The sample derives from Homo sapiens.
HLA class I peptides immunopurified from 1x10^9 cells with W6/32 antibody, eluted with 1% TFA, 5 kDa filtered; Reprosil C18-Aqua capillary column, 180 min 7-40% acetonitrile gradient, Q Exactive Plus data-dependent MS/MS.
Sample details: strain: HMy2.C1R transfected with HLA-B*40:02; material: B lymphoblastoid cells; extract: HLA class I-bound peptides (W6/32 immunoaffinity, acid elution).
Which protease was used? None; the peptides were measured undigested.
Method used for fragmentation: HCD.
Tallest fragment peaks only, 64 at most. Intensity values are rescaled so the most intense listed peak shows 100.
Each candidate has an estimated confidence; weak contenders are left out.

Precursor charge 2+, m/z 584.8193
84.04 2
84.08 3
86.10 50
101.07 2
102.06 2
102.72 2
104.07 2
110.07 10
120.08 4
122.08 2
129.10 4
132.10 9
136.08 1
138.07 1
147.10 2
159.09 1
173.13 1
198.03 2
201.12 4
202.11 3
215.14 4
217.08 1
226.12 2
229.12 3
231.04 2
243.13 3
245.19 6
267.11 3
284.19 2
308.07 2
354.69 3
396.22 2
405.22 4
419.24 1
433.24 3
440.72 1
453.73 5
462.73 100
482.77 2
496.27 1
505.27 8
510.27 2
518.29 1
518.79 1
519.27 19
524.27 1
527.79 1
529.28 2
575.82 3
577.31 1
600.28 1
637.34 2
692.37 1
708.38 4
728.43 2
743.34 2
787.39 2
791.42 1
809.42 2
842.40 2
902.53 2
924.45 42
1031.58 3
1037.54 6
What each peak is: 132.10 is y1 +L; 245.19 is y2 +I; 902.53 is y8; 1031.58 is y9 +E; 267.11 is b2 +HE; 637.34 is b5 +RTL; 708.38 is b6 +A; 354.69 is b6++; 809.42 is b7 +T; 405.22 is b7++; 924.45 is b8 +D; 462.73 is b8++; 1037.54 is b9 +I; 519.27 is b9++; 791.42 is b7-H2O; 453.73 is b8-H2O++; 510.27 is b9-H2O++; 575.82 is p-H2O++; 201.12 is internal DI-CO; 215.14 is internal TL; 217.08 is internal TD; 229.12 is internal DI; 84.04 is E-H2O immonium; 86.10 is L/I immonium; 102.06 is E immonium; 110.07 is H immonium
Proposed peptide: HERTLATDIL
ID confidence: 99%
PTMs: none; Formula: C50H85N15O17; Precursor mass error: -0.6 ppm; Intensity explained: 79%; Cleavages seen: 7 of 9; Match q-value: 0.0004; Observed mass: 1167.624 Da; Residues whose order the peaks leave open: R3-L5